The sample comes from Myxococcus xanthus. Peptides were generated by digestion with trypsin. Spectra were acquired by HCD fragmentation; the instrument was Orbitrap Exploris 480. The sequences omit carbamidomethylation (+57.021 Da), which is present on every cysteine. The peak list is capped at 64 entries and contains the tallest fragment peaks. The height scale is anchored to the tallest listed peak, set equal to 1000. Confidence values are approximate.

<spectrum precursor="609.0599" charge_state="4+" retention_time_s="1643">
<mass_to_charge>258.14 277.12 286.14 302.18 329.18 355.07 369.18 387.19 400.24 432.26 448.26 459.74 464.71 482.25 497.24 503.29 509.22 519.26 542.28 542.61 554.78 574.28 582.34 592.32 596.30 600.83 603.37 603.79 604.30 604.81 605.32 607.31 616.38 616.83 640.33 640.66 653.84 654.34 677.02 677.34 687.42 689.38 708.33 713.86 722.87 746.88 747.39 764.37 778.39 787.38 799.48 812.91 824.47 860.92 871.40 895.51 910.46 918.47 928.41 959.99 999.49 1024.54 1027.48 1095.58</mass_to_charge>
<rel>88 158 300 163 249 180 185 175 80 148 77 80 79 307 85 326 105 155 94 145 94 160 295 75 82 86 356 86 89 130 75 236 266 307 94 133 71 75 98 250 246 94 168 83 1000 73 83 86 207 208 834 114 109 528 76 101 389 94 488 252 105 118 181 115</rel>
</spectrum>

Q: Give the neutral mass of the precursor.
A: 2432.210 Da [(m/z − 1.00728) × 4].

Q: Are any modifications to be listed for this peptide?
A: No, none.

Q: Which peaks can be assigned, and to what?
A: 722.87 y14++, 860.92 y16++, 910.46 y17++, 503.29 y5, 482.25 y14+++, 616.83 y12++, 286.14 b3, 616.38 y6, 959.99 y18++, 329.18 int(TQV), 687.42 y7, 607.31 y17+++, 787.38 y15++, 778.39 y15-H2O++, 369.18 b4-H2O, 387.19 b4, 574.28 y16+++, 277.12 int(FE), 432.26 y4, 640.66 y18+++ iso1, 604.81 parent-NH3++++, 1024.54 y10, 1095.58 y11, 824.47 y8, 895.51 y9, 640.33 y18+++, 258.14 a3, 497.24 b5-H2O, 713.86 y14-H2O++, 596.30 b6-H2O, 448.26 y9++

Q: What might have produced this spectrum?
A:
1. DGLTQVVFEPDHAEAHALAGSLR (confidence 99%)

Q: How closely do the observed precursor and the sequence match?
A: The theoretical value, m/z 609.0594, yields a relative error of +0.8 ppm.

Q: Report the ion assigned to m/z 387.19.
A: m/z 387.19 represents b4, namely the first 4 residues (DGLT), charge 1+.